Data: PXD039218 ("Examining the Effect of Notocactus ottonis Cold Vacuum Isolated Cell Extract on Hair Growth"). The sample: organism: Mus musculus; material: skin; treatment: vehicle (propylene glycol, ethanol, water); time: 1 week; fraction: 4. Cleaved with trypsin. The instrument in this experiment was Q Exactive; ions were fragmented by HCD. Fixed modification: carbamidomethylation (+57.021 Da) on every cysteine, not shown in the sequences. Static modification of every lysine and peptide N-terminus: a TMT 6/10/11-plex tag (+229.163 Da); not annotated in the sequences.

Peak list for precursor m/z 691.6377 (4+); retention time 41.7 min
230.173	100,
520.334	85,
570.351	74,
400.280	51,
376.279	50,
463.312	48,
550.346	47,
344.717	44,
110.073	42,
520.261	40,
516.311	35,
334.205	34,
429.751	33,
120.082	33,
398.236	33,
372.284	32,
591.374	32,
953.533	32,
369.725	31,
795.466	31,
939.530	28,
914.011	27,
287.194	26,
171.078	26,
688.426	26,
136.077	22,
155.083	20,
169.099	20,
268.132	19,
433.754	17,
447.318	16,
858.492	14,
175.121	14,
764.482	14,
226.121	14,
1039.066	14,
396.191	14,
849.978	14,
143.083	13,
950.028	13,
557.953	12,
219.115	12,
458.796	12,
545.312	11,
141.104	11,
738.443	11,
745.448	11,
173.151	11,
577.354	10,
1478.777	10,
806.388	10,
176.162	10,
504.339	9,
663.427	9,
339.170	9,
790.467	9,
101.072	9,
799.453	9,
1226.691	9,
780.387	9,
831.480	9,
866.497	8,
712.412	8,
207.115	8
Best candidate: GIP(ox)GPAGAAGATGARGLVGEP(ox)GPAGSK - 75%
Ion assignments:
230.17,cleaved tag
520.33,y3
570.35,b4
400.28,b2
376.28,y1
463.31,y2
344.72,y5 2+
429.75,y7 2+
372.28,a2
591.37,y4
953.53,b20 2+
795.47,b7
914.01,y18 2+
287.19,b1
171.08,internal P(ox)G
688.43,y5
155.08,internal GP
169.10,internal PA
268.13,internal P(ox)GP
858.49,y7
226.12,internal GPA
396.19,internal P(ox)GPAG
849.98,y16 2+
143.08,internal AA
141.10,internal PA-CO
738.44,b6
745.45,y6
339.17,internal P(ox)GPA
799.45,y15 2+
866.50,b8